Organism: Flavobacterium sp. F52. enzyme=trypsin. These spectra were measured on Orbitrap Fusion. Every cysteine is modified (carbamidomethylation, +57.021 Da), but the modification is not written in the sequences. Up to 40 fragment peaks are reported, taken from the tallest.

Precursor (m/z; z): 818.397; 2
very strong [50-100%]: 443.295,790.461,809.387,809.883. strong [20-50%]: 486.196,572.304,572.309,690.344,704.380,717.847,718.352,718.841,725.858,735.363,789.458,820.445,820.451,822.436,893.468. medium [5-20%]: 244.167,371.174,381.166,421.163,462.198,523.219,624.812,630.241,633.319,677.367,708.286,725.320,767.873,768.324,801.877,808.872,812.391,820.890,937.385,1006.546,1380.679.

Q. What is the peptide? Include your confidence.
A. NAANN[+0.9840]GSIATYDPAKK - very likely, 95%

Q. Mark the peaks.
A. 371.174 = b4; 443.295 = y4; 486.196 = b5; 624.812 = y12-NH3 2+; 630.241 = b7; 633.319 = y12 2+; 690.344 = y13 2+; 725.320 = b8-H2O; 725.858 = y14 2+; 809.387 = precursor-H2O 2+; 809.883 = precursor-NH3 2+; 822.436 = y7; 893.468 = y8; 1006.546 = y9

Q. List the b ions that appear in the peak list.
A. b4, b5 and b7.